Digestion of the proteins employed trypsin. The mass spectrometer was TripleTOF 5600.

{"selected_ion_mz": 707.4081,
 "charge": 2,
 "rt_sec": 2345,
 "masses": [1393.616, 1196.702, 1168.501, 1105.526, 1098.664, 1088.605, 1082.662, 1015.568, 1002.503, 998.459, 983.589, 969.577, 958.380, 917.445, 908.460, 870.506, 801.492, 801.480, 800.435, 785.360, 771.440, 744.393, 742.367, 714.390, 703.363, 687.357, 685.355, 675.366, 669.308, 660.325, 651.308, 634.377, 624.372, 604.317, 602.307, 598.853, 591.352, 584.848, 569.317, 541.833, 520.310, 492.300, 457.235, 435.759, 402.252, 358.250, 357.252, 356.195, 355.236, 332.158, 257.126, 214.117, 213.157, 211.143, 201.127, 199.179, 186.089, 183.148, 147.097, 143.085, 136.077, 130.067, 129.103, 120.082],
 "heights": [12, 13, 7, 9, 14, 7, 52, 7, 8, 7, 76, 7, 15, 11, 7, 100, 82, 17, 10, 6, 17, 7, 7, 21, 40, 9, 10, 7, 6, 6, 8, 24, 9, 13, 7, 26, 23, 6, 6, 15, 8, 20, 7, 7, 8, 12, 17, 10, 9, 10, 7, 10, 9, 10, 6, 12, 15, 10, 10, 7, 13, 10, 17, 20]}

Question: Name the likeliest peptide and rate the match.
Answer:
1. LGDKPLFVLVNAAG (confidence 0.99)

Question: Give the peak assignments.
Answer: 120.08 F immonium; 257.13 internal NAA; 332.16 y4; 356.20 internal VNAA; 435.76 b8^2; 492.30 b9^2; 541.83 b10^2; 598.85 b11^2; 624.37 b6; 634.38 b12^2; 771.44 b7; 870.51 b8; 983.59 b9; 1082.66 b10; 1196.70 b11

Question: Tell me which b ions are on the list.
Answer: b6, b7, b8, b9, b10, b11 and b12.

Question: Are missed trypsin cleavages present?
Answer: No, none.

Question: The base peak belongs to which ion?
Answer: m/z: 870.506 | Ion: b8 | Description: the first 8 residues (LGDKPLFV), charge 1+